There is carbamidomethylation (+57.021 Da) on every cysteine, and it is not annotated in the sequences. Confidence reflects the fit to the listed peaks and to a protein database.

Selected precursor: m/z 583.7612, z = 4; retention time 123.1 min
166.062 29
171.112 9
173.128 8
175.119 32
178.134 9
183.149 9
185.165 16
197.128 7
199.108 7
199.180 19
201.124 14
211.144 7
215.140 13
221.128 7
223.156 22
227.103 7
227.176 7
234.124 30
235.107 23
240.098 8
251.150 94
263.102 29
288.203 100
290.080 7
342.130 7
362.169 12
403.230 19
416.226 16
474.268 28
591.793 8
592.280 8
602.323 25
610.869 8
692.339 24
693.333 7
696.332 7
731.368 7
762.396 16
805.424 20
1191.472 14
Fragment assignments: 288.20 is y2, 251.15 is b2, 175.12 is y1, 474.27 is y4, 602.32 is y5, 223.16 is a2, 403.23 is y3, 227.10 is internal-PE, 290.08 is internal-EC, 731.37 is y6, 199.11 is internal-PE-28, 342.13 is internal-PED
ID: LHPEDFAFHM[Oxidation]AECEQADLR (90%)
PTMs: oxidation on M10
Calculated monoisotopic mass: 2331.0049 Da
Precursor mass error: +4.6 ppm
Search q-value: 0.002
Source protein: Putative aminopeptidase W07G4.4 (lap-2, Q27245)
Protein's organism: Caenorhabditis elegans
Probably co-isolated: DFVIFEPGSR, charge 2, m/z 583.80; its peaks: 263.10 is b2, 362.17 is b3, 416.23 is y4, 692.34 is y6, 805.42 is y7

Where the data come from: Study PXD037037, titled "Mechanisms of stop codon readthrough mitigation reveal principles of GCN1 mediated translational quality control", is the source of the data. Species in the dataset: Caenorhabditis elegans and Homo sapiens. The protease here was trypsin. Instrument: Q Exactive HF, HCD.